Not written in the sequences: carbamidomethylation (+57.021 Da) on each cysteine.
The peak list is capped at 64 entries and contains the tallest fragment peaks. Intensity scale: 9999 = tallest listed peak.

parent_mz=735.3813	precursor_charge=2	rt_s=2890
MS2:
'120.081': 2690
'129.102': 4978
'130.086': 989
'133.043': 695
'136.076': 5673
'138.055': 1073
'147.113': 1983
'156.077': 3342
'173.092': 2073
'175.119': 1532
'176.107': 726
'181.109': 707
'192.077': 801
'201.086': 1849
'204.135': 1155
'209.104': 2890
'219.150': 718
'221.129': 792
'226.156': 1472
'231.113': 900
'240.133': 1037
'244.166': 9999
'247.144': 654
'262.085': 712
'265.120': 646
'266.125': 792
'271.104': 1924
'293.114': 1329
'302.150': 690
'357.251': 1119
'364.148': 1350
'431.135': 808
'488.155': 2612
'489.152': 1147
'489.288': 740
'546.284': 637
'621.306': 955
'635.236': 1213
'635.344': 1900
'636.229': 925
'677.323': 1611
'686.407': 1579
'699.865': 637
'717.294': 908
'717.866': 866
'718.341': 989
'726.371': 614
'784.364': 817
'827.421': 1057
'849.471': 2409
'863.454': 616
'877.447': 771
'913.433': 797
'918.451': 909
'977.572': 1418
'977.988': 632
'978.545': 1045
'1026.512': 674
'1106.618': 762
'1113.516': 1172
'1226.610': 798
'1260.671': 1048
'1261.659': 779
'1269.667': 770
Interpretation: AEYEKYSIELPK (prob. 99%)
Modifications: none
Chemical formula: C68H104N14O22
Mass error: +2.1 ppm
Matched intensity: 51%
Bond coverage: 9 of 11
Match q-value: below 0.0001
Protein: Vitellogenin domain-containing protein (pum2, A0A8C4GTF6)
Taxon: Dicentrarchus labrax
Residues whose order the peaks leave open: S7-E9
Annotated peaks: 129.102 y1-H2O, 130.086 y1-NH3, 136.076 Imm-Y, 147.113 y1, 173.092 a2, 201.086 b2, 226.156 y2-H2O, 244.166 y2, 265.120 EY-CO internal, 293.114 EY internal, 357.251 y3, 364.148 b3, 489.288 y8 2+, 635.344 y10 2+, 686.407 y6, 699.865 y11 2+, 726.371 precursor-H2O 2+, 784.364 b6, 849.471 y7, 977.572 y8, 1106.618 y9, 1113.516 b9, 1226.610 b10, 1269.667 y10

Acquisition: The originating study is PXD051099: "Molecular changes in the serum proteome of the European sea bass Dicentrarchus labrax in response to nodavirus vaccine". The origin of the sample is Dicentrarchus labrax. Recorded for this sample: material: blood serum. Cleavage enzyme: trypsin. Instrument = Orbitrap Exploris 480.